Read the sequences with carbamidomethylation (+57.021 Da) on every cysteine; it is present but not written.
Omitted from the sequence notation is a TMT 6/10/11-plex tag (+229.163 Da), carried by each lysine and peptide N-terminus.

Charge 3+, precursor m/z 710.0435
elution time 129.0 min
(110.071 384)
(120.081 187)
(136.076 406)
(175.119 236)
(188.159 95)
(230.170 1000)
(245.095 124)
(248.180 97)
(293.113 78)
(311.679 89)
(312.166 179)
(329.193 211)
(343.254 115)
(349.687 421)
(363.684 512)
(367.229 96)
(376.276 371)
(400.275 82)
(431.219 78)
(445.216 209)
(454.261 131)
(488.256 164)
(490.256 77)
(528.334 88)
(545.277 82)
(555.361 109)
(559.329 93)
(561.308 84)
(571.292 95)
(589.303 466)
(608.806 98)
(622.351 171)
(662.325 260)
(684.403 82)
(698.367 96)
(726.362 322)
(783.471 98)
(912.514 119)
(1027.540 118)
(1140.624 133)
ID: EETHYVIDEVELIPGR [0.99]
Calculated mass: 2127.1051 Da
Precursor error: +1.7 ppm
Explained intensity: 65%
Cleavages seen: 12 of 15
Marked peaks: 110.071: imm H | 136.076: imm Y | 175.119: y1 | 230.170: whole tag | 312.166: y3-NH3 | 329.193: y3 | 363.684: b4(2+) | 445.216: b5(2+) | 488.256: b2 | 555.361: y5 | 561.308: a3 | 571.292: b3-H2O | 589.303: b3 | 608.806: b8(2+) | 684.403: y6 | 698.367: a4 | 726.362: b4 | 783.471: y7 | 912.514: y8 | 1027.540: y9 | 1140.624: y10

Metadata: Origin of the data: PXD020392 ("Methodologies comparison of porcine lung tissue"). The sample was sourced from Sus scrofa domesticus. The study compares lung proteomes of control pigs and pigs that breathed hydrogen sulfide, using this as a test case for MS2, SPS-MS3 and real-time-search MS3 acquisition of TMT-labelled peptides. All conditions are pooled in one TMT 11-plex, so each run holds a mix of control and H2S samples and differs only in acquisition method. The sample: material: lung tissue; tmt mix: control and hydrogen sulfide inhalation lung samples; fraction: fraction 4. Digestion enzyme: trypsin. These are HCD spectra acquired on Orbitrap Fusion Lumos.